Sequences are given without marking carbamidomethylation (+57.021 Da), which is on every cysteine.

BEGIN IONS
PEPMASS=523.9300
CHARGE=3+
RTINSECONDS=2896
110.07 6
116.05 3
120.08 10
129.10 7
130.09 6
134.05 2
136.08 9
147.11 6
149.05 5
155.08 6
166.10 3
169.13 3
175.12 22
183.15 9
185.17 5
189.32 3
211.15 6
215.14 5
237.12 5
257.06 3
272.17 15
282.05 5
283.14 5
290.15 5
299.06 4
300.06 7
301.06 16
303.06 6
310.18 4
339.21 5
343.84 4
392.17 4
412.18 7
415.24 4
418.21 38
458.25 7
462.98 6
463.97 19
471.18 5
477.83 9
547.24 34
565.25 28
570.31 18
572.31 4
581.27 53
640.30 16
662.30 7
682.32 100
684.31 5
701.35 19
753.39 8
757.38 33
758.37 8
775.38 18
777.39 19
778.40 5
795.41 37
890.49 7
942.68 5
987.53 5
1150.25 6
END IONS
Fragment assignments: {"682.32": "y(5)+", "581.27": "y(4)+", "418.21": "y(3)+", "795.41": "y(6)+", "547.24": "b(5)-H2O+", "757.38": "b(7)-H2O+", "565.25": "b(5)+", "175.12": "y(1)+", "777.39": "y(6)-H2O+", "775.38": "b(7)+", "120.08": "immonium F", "183.15": "internal-PL-CO", "136.08": "immonium Y", "662.30": "b(6)+", "211.15": "internal-PL", "987.53": "y(8)-H2O+", "215.14": "internal-LT", "290.15": "y(2)+"}
Proposed sequence: QTMGFPLLTYQDR 0.99
Explained intensity: 60%
Bonds covered: 8 of 12
Source protein: DNA-directed RNA polymerase I subunit RPA2 (POLR1B, Q9H9Y6)
Organism: Homo sapiens
Measured neutral mass: 1568.768 Da

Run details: Species sampled: Homo sapiens. Digestion: trypsin. Precursors were fragmented using HCD.